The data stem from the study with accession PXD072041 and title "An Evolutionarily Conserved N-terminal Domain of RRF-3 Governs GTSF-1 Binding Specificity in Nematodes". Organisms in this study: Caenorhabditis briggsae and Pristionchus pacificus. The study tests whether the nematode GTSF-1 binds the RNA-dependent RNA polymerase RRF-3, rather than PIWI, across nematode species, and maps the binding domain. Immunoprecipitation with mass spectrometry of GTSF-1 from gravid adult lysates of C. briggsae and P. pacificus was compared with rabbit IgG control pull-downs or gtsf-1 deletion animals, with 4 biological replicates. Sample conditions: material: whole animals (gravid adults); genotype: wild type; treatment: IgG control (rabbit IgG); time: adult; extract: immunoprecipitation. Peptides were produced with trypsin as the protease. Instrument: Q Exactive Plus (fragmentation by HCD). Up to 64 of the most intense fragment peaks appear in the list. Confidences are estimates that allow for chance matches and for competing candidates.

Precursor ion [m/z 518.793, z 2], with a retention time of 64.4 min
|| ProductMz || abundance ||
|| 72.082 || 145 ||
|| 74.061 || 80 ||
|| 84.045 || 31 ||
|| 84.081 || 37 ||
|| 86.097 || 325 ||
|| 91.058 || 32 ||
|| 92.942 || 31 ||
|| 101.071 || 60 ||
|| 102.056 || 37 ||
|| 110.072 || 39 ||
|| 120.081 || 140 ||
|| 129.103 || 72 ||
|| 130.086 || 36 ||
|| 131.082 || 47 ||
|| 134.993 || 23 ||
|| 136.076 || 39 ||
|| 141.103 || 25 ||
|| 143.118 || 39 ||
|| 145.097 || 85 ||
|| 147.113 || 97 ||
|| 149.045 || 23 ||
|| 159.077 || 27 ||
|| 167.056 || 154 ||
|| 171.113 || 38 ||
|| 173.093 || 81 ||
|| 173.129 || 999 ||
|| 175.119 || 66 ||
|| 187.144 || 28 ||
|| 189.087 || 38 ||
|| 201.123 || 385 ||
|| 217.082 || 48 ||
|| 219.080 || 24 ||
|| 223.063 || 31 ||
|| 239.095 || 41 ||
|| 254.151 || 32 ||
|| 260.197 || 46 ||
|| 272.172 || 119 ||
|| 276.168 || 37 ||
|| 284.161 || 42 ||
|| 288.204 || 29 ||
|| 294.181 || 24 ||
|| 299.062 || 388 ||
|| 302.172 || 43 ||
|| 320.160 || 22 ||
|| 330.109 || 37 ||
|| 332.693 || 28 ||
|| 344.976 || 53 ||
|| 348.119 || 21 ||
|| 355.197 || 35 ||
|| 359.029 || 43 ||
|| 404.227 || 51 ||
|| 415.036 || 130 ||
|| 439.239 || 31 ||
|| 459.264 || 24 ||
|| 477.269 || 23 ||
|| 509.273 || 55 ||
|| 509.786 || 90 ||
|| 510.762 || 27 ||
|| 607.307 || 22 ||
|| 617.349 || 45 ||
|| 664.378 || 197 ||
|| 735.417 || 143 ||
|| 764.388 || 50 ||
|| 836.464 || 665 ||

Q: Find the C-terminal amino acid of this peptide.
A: Arginine (R).

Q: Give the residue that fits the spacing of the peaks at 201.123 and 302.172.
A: Gap 101.049: threonine (T), residue mass 101.048.

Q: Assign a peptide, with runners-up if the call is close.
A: TVTAFLQTR - 0.99

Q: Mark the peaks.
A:
imm. V 72.082
a_1 74.061
imm. Q-17 84.045
imm. L/I 86.097
imm. Q 101.071
imm. F 120.081
internal TA-28 145.097
internal TA 173.093
a_2 173.129
y_1 175.119
b_2 201.123
y_2 276.168
b_3-18 284.161
b_3 302.172
internal TAF 320.160
y_5^2+ 332.693
b_4-18 355.197
y_3 404.227
y_8-18^2+ 459.264
parent-18^2+ 509.786
y_5 664.378
y_6 735.417
y_7 836.464

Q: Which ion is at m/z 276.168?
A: m/z 276.168 is y_2: the last 2 residues (TR), charge 1+.